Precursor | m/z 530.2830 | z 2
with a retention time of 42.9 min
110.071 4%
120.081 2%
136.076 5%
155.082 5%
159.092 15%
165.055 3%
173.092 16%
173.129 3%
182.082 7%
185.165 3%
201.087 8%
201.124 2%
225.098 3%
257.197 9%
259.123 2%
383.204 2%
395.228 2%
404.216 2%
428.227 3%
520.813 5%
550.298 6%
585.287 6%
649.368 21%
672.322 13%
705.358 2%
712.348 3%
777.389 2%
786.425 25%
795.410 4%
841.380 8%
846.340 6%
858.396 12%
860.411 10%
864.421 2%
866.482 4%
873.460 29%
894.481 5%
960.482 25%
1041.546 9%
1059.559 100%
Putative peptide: VSSHVERVF (prob. 99%)
Formula: C47H74N14O14
Theoretical neutral mass: 1058.5509 Da
Error: +0.5 ppm
Intensity explained: 58%
Cleavages seen: 7 of 8
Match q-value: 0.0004
From protein: AFG2-interacting ribosome maturation factor (AIRIM, Q9NX04)
Position in protein: 102-110
Species: Homo sapiens
Precursor neutral mass: 1058.551 Da
Labelled peaks:
| m/z | ion |
|---|---|
| 110.071 | immonium H |
| 120.081 | immonium F |
| 428.227 | y7-H2O 2+ |
| 550.298 | y4 |
| 649.368 | y5 |
| 777.389 | b7-H2O |
| 786.425 | y6 |
| 795.410 | b7 |
| 866.482 | a8 |
| 873.460 | y7 |
| 894.481 | b8 |
| 960.482 | y8 |
| 1059.559 | precursor |

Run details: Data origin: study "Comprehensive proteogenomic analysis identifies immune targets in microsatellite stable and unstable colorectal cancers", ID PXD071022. The sample was sourced from Homo sapiens. Sample conditions: material: primary tumor tissue (colon); clinical group: colorectal signet ring cell carcinoma; extract: HLA class I peptides (W6/32 immunoprecipitation). No enzymatic digestion preceded the measurement of these peptides. The mass spectrometer was Orbitrap Ascend.